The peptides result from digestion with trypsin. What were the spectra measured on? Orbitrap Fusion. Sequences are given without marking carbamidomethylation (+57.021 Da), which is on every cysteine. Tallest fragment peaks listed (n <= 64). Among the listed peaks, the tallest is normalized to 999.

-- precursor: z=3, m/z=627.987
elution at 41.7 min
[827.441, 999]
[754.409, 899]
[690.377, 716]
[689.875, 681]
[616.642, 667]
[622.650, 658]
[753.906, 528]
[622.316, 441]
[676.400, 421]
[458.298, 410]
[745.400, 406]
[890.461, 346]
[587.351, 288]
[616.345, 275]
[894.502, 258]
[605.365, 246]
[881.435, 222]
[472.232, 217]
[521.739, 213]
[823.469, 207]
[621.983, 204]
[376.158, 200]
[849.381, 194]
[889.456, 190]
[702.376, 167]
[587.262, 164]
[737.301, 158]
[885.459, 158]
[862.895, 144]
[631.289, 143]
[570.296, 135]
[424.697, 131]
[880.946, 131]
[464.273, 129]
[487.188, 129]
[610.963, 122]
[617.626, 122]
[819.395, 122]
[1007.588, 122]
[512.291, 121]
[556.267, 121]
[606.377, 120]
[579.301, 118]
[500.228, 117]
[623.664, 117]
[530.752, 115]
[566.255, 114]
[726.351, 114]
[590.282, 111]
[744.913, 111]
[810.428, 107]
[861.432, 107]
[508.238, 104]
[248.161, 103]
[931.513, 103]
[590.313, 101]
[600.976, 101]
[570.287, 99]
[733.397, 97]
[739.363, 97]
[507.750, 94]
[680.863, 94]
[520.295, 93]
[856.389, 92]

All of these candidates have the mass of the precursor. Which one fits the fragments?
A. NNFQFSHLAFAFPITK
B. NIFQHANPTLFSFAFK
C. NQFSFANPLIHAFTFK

Option A: NNFQFSHLAFAFPITK. Matched b and y fragment ions: 12 for A, 1 for B and 0 for C.

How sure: 90%
Assigned peaks: 248.161 = y2, 376.158 = b3, 458.298 = y4, 487.188 = b4-NH3, 521.739 = b9-NH3++, 587.351 = y5-H2O, 605.365 = y5, 616.345 = y11++, 621.983 = parent-H2O+++, 622.316 = parent-NH3+++, 622.650 = parent-NH3+++ M+1, 676.400 = y6, 680.863 = y12-H2O++, 689.875 = y12++, 690.377 = y12++ M+1, 744.913 = y13-H2O++, 745.400 = y13-NH3++, 753.906 = y13++, 754.409 = y13++ M+1, 823.469 = y7, 827.441 = y14++, 894.502 = y8, 1007.588 = y9